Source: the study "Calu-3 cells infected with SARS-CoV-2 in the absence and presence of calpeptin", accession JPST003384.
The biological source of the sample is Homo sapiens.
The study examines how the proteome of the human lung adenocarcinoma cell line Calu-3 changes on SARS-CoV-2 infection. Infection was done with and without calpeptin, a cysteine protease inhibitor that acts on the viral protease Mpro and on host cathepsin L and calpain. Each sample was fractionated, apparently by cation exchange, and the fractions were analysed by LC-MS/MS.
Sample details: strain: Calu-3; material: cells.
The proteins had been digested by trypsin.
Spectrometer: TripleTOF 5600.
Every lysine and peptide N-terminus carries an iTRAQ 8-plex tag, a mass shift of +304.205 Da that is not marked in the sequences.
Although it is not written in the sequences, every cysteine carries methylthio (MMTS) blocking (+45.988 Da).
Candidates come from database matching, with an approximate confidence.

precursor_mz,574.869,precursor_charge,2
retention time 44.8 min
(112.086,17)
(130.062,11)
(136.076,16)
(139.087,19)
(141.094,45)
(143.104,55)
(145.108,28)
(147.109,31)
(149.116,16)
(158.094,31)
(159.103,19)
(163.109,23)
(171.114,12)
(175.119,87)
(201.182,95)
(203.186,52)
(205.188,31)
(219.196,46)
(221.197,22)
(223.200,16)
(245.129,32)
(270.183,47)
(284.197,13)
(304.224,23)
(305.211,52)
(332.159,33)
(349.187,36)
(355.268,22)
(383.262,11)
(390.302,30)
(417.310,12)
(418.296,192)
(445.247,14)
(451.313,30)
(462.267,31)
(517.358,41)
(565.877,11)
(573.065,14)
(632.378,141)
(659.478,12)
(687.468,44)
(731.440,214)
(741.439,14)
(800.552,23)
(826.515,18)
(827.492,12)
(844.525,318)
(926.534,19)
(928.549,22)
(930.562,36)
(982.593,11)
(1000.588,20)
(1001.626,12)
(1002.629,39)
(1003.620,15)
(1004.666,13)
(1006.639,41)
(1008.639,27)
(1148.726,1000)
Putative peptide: LVGIISSR (0.95)
Elemental formula: C44[13C]7H93N14[15N]O14
Explained intensity: 61%
Cleavages seen: 5 of 7
Protein match: Inosine-5'-monophosphate dehydrogenase 2 (IMPDH2, P12268)
Location: 154-161
Order not fixed by the main ion series: G3-I4
Peak assignments: 112.086 = imm R-NH3 | 158.094 = y1-NH3 | 175.119 = y1 | 270.183 = internal VGI | 284.197 = internal GII | 305.211 = cleaved tag | 332.159 = y3-NH3 | 349.187 = y3 | 383.262 = internal VGII | 390.302 = a1 | 418.296 = b1 | 462.267 = y4 | 517.358 = b2 | 632.378 = y6 | 659.478 = a4 | 687.468 = b4 | 731.440 = y7 | 800.552 = b5 | 1148.726 = p